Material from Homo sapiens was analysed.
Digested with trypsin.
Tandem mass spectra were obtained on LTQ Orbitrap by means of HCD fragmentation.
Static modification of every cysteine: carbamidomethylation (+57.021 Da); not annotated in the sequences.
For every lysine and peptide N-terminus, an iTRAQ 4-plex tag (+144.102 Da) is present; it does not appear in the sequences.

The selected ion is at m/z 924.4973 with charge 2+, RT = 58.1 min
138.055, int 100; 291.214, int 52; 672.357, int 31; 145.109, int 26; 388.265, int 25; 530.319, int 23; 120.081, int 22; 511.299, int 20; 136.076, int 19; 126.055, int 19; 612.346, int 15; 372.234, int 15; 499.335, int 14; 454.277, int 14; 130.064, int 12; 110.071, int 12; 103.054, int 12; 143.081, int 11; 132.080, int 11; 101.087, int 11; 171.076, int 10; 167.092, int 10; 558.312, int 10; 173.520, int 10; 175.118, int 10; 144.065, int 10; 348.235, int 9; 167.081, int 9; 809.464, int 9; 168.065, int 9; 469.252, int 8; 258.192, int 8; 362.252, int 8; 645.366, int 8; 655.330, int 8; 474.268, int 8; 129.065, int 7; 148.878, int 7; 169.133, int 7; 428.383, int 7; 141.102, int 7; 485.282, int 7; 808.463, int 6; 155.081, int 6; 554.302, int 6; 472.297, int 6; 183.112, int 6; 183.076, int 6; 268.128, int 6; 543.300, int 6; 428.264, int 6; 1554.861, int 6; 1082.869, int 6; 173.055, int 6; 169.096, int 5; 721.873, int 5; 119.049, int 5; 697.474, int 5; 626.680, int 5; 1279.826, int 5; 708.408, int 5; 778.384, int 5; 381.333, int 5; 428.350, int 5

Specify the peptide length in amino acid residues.
It has 14 residues.

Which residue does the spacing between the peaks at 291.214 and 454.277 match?
With a residue mass of 163.063, tyrosine (Y) matches the gap of 163.063.

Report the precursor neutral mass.
Using (m/z − 1.00728) × 2, the mass is 1846.980 Da.

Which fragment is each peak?
y1 +K = 291.214 | y2 +Y = 454.277 | y3 +G = 511.299 | y4 +T = 612.346 | y6 +PV = 808.463 | b1 +L = 258.192 | b2 +N = 372.234 | b3 +W = 558.312 | b4 +N = 672.357 | b4-NH3 = 655.330 | a3 = 530.319 | imm. Y = 136.076 | intact tag = 145.109

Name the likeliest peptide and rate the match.
LNWNPSPSPVTGYK (0.99)

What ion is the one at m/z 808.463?
The peak at m/z 808.463 is assigned to y6, which represents the last 6 residues (PVTGYK), charge 1+.

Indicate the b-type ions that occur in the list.
b1, b2, b3 and b4.

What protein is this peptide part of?
Collagen alpha-1(XII) chain (COL12A1, Q99715), residues 352 to 365.

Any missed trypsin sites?
Missed sites: 0.